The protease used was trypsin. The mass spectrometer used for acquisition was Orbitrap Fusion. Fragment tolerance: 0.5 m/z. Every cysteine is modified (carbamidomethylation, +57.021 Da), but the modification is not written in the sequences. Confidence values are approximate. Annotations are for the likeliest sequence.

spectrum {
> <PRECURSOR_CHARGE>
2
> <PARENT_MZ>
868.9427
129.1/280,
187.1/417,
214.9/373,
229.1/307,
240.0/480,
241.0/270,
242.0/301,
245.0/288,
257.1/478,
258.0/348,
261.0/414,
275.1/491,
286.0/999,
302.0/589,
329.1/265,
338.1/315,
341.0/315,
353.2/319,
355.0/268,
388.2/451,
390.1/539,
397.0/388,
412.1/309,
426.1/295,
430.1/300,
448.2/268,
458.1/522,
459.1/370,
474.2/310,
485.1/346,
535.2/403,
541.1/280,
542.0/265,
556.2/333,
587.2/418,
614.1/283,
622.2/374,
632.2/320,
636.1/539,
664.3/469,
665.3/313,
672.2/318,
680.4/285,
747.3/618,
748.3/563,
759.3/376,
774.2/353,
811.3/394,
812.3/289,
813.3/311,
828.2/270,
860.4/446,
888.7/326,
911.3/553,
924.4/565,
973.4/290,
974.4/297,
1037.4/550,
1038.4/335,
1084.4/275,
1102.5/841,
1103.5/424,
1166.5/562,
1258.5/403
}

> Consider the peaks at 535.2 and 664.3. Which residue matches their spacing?
The residue matching the gap of 129.1 is glutamate (E), residue mass 129.0.

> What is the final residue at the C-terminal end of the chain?
K, that is, lysine.

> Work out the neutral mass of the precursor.
It comes to 1735.871 Da, via (m/z − 1.00728) × 2.

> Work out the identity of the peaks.
mz,ion
275.1,y2 +QK
388.2,y3 +L
535.2,y4 +F
664.3,y5 +E
811.3,y6 +M[Oxidation]
924.4,y7 +L
1037.4,y8 +I
1166.5,y9 +E
286.0,b3 +IGD
813.3,b8
129.1,y1-H2O
257.1,y2-H2O
1038.4,y8 isotope

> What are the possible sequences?
IGDEGVEILM[Oxidation]EFLQK
Confidence in the match: 0.99
Competing matches: -

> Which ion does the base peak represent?
At m/z 286.0: b3, corresponding to the first 3 residues (IGD), charge 1+.

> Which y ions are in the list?
y2, y3, y4, y5, y6, y7, y8 and y9.